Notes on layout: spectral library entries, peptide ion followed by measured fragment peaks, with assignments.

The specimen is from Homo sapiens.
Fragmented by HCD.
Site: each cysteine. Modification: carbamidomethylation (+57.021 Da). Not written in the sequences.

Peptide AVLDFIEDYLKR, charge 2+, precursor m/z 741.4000
```text
120.081[17%] imm. F
143.118[67%] a2
167.056[8%]
171.113[79%] b2
175.119[25%] y1
225.044[3%]
229.118[12%] internal LD
239.095[9%]
239.176[8%]
244.094[12%]
284.198[12%] b3
299.062[41%]
303.215[9%] y2
328.186[8%] internal VLD
355.070[7%]
359.030[18%]
376.188[24%] internal LDF
399.225[26%] b4
415.038[8%]
416.299[8%] y3
433.207[11%]
447.223[7%]
468.764[6%] y7(2+)
518.300[12%] a5
542.296[29%] y8(2+)
546.293[21%] b5
579.363[42%] y4
599.809[27%] y9(2+)
656.352[82%] y10(2+)
694.388[41%] y5
705.887[11%] y11(2+)
788.433[9%]
805.427[6%] y6-18
823.431[100%] y6
936.516[88%] y7
1083.585[66%] y8
1124.521[5%]
1180.605[5%] y9-18
1198.613[93%] y9
1311.698[55%] y10
```
Reliability: confident

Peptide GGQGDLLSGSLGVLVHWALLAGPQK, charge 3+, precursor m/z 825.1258
```text
243.110[12%] b3
300.131[10%] b4
352.126[15%]
372.225[12%] y3
374.139[25%]
380.121[27%]
397.143[15%]
398.131[14%] b5-17
415.159[15%] b5
429.247[40%] y4
483.224[11%]
487.224[21%]
493.206[17%]
500.289[22%] y5
510.232[22%] b6-18
511.219[14%] b6-17
528.243[22%] b6
568.343[13%]
595.332[11%]
596.337[20%] y6-17
600.308[11%]
613.371[15%] y6
623.318[19%] b7-18
624.311[12%]
641.328[21%] b7
726.455[12%] y7
744.941[14%] y14(2+)
797.492[19%] y8
807.465[13%]
873.511[44%] y17(2+)
917.027[100%] y18(2+)
973.568[65%] y19(2+)
983.571[25%] y9
1030.113[22%] y20(2+)
1087.626[11%] y21(2+)
1116.136[28%] y22(2+)
1120.630[34%] y10
1219.700[15%] y11
1332.784[14%] y12
1333.782[14%] y12 isotope
```
Reliability: confident